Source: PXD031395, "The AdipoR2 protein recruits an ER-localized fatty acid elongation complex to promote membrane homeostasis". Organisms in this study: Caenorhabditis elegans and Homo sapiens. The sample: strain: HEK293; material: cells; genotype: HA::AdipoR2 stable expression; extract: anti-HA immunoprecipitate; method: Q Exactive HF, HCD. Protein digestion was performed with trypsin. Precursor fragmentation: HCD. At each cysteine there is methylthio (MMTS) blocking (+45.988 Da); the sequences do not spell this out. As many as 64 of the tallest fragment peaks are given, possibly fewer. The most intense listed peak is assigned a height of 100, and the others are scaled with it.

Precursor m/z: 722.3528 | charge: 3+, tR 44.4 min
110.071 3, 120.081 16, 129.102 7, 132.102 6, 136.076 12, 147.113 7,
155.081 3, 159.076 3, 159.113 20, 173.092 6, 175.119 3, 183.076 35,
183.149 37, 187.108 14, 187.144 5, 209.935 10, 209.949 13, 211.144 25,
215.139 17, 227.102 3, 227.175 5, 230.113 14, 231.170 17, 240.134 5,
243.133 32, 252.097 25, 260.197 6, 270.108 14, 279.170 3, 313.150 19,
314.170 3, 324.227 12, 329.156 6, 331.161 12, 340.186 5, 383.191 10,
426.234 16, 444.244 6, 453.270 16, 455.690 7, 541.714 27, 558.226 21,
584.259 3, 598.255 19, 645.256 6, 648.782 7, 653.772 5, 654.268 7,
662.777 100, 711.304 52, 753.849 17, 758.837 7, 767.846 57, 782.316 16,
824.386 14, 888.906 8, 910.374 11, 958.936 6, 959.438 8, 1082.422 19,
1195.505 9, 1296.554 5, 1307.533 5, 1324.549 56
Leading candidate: RGDNDSHQGDLEPILEASVL
How sure: secure
PTMs: none | Precursor mass error: -1.4 ppm | Matched intensity: 71% | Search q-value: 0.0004 | Source protein: Adiponectin receptor protein 2 (ADIPOR2, Q86V24) | Peptide ends: one end was not made by the enzyme
Fragment ions: 110.071 H immonium, 132.102 y1, 159.076 internal AS, 159.113 internal SV-CO, 183.149 internal PI-CO, 187.108 internal SV, 211.144 internal PI, 215.139 internal LE-CO, 227.102 internal EP, 227.175 internal IL, 231.170 y2, 243.133 internal LE, 314.170 internal LEA, 324.227 internal PIL, 329.156 b3, 340.186 internal LEP, 453.270 internal LEPI, 455.690 b8(2+), 541.714 b10(2+), 558.226 b5, 598.255 b11(2+), 645.256 b6, 653.772 b12-H2O(2+), 654.268 b12-NH3(2+), 662.777 b12(2+), 711.304 b13(2+), 758.837 b14-H2O(2+), 767.846 b14(2+), 782.316 b7, 824.386 b15(2+), 888.906 b16(2+), 910.374 b8, 958.936 b18-H2O(2+), 959.438 b18-NH3(2+), 1082.422 b10, 1195.505 b11, 1296.554 a12, 1307.533 b12-NH3, 1324.549 b12